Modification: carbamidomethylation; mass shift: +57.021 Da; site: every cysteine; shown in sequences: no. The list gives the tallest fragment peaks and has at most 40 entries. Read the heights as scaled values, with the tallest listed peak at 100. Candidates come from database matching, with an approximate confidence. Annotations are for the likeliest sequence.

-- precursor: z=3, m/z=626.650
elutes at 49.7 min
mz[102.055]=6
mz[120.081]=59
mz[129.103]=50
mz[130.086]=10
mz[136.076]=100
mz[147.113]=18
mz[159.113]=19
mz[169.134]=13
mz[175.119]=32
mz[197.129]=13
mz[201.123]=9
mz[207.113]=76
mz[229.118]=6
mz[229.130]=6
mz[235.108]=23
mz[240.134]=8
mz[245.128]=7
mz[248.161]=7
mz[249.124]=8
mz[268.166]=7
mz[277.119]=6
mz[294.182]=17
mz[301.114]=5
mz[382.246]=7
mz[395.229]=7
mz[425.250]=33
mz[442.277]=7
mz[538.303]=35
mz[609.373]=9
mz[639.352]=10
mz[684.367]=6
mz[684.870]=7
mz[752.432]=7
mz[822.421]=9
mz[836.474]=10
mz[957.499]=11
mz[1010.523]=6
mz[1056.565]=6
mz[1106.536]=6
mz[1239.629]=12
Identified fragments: 102.055 = E immonium; 120.081 = F immonium; 129.103 = y1-H2O; 130.086 = y1-NH3; 136.076 = Y immonium; 147.113 = y1; 207.113 = a2; 235.108 = b2; 245.128 = internal PF; 249.124 = internal FE-CO; 277.119 = internal FE; 294.182 = y2; 538.303 = y4; 639.352 = y5; 684.367 = y11²⁺; 684.870 = y11²⁺ iso1; 752.432 = y6; 822.421 = y13²⁺; 1010.523 = y8; 1239.629 = y10
Putative IDs:
  AYFEKTQEELTPFFK (confidence 0.99)
Modifications: none; Formula: C90H128N18O26; Monoisotopic mass: 1876.9247 Da; Backbone bonds with an ion: 9 of 14; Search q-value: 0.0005; Residues the ladder does not order: A1-Y2, F3-E4, T6-Q7, P12-F13

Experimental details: The enzyme used for digestion was trypsin. Spectrometer: Q Exactive HF-X.